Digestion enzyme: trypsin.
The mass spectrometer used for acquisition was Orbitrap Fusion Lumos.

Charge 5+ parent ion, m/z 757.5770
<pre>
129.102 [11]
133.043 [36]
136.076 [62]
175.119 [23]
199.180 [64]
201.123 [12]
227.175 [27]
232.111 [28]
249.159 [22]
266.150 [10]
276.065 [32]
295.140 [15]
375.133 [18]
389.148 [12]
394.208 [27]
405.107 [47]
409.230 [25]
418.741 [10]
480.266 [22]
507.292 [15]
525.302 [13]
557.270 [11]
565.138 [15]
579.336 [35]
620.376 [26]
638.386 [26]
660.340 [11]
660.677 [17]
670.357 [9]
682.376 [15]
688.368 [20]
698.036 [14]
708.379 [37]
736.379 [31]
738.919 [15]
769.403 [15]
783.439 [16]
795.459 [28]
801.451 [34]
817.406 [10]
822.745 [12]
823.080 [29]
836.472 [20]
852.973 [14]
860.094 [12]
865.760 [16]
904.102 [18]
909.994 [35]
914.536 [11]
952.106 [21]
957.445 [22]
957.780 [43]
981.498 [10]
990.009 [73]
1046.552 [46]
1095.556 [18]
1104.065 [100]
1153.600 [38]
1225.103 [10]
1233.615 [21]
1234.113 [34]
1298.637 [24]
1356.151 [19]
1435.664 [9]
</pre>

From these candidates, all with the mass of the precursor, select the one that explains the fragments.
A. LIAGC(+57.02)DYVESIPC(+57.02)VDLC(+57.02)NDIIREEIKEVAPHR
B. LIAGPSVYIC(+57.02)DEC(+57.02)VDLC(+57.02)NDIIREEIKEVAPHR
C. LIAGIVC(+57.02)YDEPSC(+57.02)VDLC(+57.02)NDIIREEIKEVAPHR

Answer: B, LIAGPSVYIC(+57.02)DEC(+57.02)VDLC(+57.02)NDIIREEIKEVAPHR.

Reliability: near certain
Peak labels: 133.043 imm C(cam) | 136.076 imm Y | 175.119 y1+ | 199.180 a2+ | 227.175 b2+ | 276.065 C(+57.02)D internal | 375.133 C(+57.02)VD internal | 389.148 IC(+57.02)D internal | 405.107 C(+57.02)DE internal | 409.230 y3+ | 418.741 y7++ | 480.266 y4+ | 565.138 C(+57.02)DEC(+57.02) internal | 579.336 y5+ | 620.376 b7-H2O+ | 638.386 b7+ | 660.340 y16+++ | 660.677 y16+++ isotope | 682.376 y11++ | 698.036 y17+++ | 708.379 y6+ | 736.379 y18+++ | 738.919 y12++ | 769.403 y19+++ | 783.439 b8-H2O+ | 795.459 y13++ | 801.451 b8+ | 822.745 y20+++ | 823.080 y20+++ isotope | 836.472 y7+ | 852.973 y14++ | 865.760 y21+++ | 904.102 y22+++ | 909.994 y15++ | 914.536 b9+ | 957.445 y23+++ | 957.780 y23+++ isotope | 981.498 y16-NH3++ | 990.009 y16++ | 1046.552 y17++ | 1095.556 y18-NH3++ | 1104.065 y18++ | 1153.600 y19++ | 1225.103 y20-NH3++ | 1233.615 y20++ | 1234.113 y20++ isotope | 1435.664 y23++